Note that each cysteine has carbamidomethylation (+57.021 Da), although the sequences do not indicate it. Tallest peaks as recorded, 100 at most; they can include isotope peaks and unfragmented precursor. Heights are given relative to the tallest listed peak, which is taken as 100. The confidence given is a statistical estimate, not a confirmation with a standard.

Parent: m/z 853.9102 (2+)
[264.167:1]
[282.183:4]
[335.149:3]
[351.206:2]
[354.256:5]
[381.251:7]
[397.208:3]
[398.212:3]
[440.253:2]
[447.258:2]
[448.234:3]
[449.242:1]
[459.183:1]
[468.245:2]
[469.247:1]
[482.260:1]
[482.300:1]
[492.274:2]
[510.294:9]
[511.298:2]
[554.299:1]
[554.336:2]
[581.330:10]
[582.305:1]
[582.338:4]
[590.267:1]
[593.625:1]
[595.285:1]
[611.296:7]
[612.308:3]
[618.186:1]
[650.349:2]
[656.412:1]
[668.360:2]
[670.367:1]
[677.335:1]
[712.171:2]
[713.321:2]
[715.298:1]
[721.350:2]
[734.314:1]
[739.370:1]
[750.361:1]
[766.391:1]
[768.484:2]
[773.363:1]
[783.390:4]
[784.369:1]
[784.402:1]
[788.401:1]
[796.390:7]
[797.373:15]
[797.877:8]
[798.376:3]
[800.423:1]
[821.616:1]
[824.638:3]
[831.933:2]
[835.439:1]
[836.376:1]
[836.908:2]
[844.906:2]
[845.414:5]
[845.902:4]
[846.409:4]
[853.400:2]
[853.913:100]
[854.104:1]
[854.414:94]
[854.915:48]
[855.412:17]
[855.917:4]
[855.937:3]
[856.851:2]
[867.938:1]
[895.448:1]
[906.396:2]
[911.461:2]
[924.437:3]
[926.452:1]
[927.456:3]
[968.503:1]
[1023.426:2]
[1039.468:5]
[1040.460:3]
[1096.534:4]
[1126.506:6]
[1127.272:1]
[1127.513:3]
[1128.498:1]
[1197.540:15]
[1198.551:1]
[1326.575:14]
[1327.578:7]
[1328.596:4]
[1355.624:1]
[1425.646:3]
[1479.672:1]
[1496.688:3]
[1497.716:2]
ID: LPAVEASDQGQYLCR
Probability: 99%
Alternative assignments: none
Chemical formula: C72H115N21O25S; Calculated monoisotopic mass: 1705.8094 Da; Explained intensity: 82%; Bonds covered: 13 of 14; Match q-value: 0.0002; Observed mass: 1705.806 Da
Peak identities:
335.149: y2
448.234: y3
611.296: y4
739.370: y5
796.390: y6
924.437: y7
1039.468: y8
1126.506: y9
1197.540: y10
1326.575: y11
1425.646: y12
713.321: y12(2+)
1496.688: y13
797.373: y14(2+)
282.183: b3
381.251: b4
510.294: b5
581.330: b6
668.360: b7
783.390: b8
911.461: b9
1096.534: b11
590.267: y10-H2O(2+)
1479.672: y13-NH3
264.167: b3-H2O
492.274: b5-H2O
650.349: b7-H2O
482.300: a5
844.906: prec-H2O(2+)
845.414: prec-NH3(2+)
853.913: prec(2+)
397.208: internal PAVE
468.245: internal PAVEA
469.247: internal PAVEA iso1
511.298: b5 iso1
582.338: b6 iso1
797.877: y14(2+) iso1
798.376: y14(2+) iso2
854.414: prec(2+) iso1
854.915: prec(2+) iso2
855.412: prec(2+) iso3
1127.513: y9 iso1
1198.551: y10 iso1
1327.578: y11 iso1

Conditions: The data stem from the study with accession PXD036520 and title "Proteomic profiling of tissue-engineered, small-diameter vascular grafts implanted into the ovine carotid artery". Origin (species): Ovis aries. enzyme=trypsin. MS/MS acquired on timsTOF Pro.